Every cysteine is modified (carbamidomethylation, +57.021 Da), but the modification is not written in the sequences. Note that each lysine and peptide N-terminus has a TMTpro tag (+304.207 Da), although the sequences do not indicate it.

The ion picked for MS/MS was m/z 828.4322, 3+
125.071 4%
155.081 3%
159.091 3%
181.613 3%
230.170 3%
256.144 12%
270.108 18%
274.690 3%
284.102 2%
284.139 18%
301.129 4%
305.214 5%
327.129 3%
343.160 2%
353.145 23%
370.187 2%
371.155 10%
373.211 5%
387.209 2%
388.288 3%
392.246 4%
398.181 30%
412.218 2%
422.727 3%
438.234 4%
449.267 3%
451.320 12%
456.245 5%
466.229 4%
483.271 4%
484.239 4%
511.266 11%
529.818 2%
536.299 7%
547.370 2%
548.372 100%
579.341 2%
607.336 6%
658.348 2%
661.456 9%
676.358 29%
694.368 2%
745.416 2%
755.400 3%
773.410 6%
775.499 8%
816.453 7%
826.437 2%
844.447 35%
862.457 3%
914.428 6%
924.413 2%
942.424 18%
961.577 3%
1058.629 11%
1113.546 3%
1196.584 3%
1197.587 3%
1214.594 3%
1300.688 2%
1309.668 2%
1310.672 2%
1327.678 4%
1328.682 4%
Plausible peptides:
1. SGSAS(+79.97)PAPGDTLPWNLPK (prob. 0.99)
Intensity explained: 78% | Protein: Isoform 6 of Dystonin (DST, Q03001-11) | Residues: 166-183 | Protein's organism: Homo sapiens | Residues whose order the peaks leave open: S5-A7, P8-L12
Peak labels: 155.081 -> internal-PG, 159.091 -> imm(W), 256.144 -> internal-PW-CO, 270.108 -> internal-PGD, 274.690 -> y2 2+, 284.139 -> internal-PW, 301.129 -> internal-WN, 305.214 -> cleaved tag, 371.155 -> internal-PGDT, 392.246 -> b1, 398.181 -> internal-PWN, 449.267 -> b2, 451.320 -> y1, 484.239 -> internal-PGDTL, 511.266 -> internal-LPWN, 529.818 -> y6 2+, 536.299 -> b3, 548.372 -> y2, 579.341 -> a4, 607.336 -> b4, 661.456 -> y3, 676.358 -> b5-H3PO4, 773.410 -> b6-H3PO4, 775.499 -> y4, 844.447 -> b7-H3PO4, 914.428 -> a7, 924.413 -> b7-H2O, 942.424 -> b7, 961.577 -> y5, 1058.629 -> y6, 1113.546 -> b10-H3PO4, 1214.594 -> b11-H3PO4, 1327.678 -> b12-H3PO4, 1328.682 -> b12-H3PO4 13C

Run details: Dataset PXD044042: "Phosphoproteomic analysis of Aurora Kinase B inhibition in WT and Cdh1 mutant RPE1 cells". Origin (species): Homo sapiens. Recorded for this sample: strain: RPE1; material: cells; tmt mix: wild type and Cdh1 mutant, barasertib and untreated. Digestion of the proteins employed trypsin. Spectra were acquired by HCD fragmentation; the instrument was Orbitrap Eclipse.